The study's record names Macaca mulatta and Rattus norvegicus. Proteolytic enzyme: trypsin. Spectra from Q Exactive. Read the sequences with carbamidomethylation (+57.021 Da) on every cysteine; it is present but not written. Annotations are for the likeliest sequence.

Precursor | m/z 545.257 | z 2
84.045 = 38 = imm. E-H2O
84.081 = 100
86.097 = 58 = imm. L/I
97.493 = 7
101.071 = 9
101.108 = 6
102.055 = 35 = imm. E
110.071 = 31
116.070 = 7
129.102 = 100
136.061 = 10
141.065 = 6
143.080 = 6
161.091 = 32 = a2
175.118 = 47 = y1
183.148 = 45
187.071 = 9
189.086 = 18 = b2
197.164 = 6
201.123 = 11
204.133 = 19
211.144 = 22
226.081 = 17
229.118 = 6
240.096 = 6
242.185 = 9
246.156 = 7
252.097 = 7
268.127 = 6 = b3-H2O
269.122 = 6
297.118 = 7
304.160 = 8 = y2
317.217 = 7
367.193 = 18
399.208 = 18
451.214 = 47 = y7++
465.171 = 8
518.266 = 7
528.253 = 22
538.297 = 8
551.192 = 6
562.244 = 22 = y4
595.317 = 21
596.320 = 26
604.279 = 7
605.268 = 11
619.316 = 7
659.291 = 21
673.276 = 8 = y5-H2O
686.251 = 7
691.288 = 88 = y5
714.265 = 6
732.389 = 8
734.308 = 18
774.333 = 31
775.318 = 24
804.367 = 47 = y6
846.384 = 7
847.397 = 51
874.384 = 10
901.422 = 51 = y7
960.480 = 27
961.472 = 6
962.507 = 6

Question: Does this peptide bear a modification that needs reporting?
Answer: The answer is no.

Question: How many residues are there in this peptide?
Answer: The peptide has 9 residues.

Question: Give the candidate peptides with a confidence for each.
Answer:
  TSPLEEEER	99%

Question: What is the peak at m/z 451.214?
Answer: m/z 451.214 is labelled y7++, which refers to the last 7 residues (PLEEEER), charge 2+.

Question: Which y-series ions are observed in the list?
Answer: y1, y2, y4, y5, y6 and y7.